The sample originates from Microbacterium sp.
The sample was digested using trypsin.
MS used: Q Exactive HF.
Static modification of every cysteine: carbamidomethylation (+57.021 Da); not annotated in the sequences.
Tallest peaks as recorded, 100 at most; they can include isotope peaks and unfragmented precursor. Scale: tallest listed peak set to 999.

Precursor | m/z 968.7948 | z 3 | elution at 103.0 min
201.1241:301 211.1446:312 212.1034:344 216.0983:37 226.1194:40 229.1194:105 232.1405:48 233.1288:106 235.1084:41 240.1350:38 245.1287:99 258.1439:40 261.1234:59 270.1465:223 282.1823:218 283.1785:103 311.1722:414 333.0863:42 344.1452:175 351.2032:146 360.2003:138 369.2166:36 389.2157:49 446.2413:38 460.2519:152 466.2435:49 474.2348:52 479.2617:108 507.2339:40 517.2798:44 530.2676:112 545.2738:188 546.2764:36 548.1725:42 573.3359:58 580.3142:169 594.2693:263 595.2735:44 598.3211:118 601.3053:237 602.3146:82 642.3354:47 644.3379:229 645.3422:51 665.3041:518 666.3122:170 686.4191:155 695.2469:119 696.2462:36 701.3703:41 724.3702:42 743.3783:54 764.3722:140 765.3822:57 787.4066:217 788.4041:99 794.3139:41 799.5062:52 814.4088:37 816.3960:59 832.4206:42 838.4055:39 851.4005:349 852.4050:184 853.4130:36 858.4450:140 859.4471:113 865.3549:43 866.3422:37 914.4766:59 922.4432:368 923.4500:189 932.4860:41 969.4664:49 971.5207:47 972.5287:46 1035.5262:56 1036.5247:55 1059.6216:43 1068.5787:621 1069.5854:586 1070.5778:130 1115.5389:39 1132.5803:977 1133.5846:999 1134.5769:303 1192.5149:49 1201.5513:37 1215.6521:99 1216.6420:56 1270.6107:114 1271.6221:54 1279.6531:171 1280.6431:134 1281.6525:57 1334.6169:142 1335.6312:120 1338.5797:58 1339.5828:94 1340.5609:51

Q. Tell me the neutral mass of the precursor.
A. By the relation M = (m/z − 1.00728) × 3, M is 2903.363 Da.

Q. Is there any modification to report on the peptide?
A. Yes. To report: oxidation on M24.

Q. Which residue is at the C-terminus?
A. Residue: arginine (R).

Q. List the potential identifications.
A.
1. TSVPNVYAVGDCTNFFPLASVASM(ox)QGR (prob. 99%)

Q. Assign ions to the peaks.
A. 232.1405 (y(2)) | 360.2003 (y(3)) | 507.2339 (y(4)) | 594.2693 (y(5)) | 665.3041 (y(6)) | 764.3722 (y(7)) | 851.4005 (y(8)) | 922.4432 (y(9)) | 1035.5262 (y(10)) | 1132.5803 (y(11)) | 1279.6531 (y(12)) | 598.3211 (b(6)) | 832.4206 (b(8)) | 530.2676 (y(5)-CH4SO) | 601.3053 (y(6)-CH4SO) | 787.4066 (y(8)-CH4SO) | 858.4450 (y(9)-CH4SO) | 1068.5787 (y(11)-CH4SO) | 1215.6521 (y(12)-CH4SO) | 270.1465 (b(3)-H2O) | 580.3142 (b(6)-H2O) | 743.3783 (b(7)-H2O) | 814.4088 (b(8)-H2O) | 240.1350 (internal-ASV-H2O) | 258.1439 (internal-ASV) | 282.1823 (internal-PLA) | 311.1722 (internal-VPN) | 333.0863 (internal-GDC) | 369.2166 (internal-PLAS) | 474.2348 (internal-PNVY) | 545.2738 (internal-PNVYA) | 644.3379 (internal-PNVYAV) | 546.2764 (internal-PNVYA iso1) | 595.2735 (y(5) iso1) | 645.3422 (internal-PNVYAV iso1) | 666.3122 (y(6) iso1) | 765.3822 (y(7) iso1) | 788.4041 (y(8)-CH4SO iso1) | 852.4050 (y(8) iso1) | 853.4130 (y(8) iso2) | 859.4471 (y(9)-CH4SO iso1) | 923.4500 (y(9) iso1) | 1036.5247 (y(10) iso1) | 1069.5854 (y(11)-CH4SO iso1) | 1133.5846 (y(11) iso1)